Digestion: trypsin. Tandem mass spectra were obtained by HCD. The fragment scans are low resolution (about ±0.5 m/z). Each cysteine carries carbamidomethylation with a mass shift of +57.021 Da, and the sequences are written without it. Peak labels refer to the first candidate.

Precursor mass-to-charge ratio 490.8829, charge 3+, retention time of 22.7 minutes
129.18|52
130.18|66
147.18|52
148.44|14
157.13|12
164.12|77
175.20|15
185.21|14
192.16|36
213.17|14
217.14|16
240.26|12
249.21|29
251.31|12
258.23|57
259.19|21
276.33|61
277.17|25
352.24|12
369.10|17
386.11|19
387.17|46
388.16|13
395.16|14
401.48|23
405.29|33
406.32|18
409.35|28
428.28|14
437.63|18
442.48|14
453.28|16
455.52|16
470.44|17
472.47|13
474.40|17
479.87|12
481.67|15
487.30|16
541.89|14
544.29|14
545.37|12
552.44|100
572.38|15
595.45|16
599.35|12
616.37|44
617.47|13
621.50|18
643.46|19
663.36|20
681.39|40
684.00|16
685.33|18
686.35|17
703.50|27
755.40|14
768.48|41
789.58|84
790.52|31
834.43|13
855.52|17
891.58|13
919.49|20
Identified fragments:
* 147.18 = y1+ +K
* 276.33 = y2+ +E
* 405.29 = y3+ +E
* 552.44 = y4+ +F
* 681.39 = y5+ +E
* 768.48 = y6+ +S
* 855.52 = y7+ +S
* 428.28 = y7++
* 621.50 = y10++ +RTE
* 487.30 = b4+
* 616.37 = b5+ +E
* 703.50 = b6+ +S
* 352.24 = b6++
* 919.49 = b8+ +SE
* 129.18 = y1-H2O+
* 213.17 = b2-NH3+
* 599.35 = b5-NH3+
* 617.47 = b5+ iso1
Call: NDRTESSEFEEK 99%
Modified residues: none
Molecular formula: C59H91N17O27
Bonds covered: 9 of 11
Precursor neutral mass: 1469.627 Da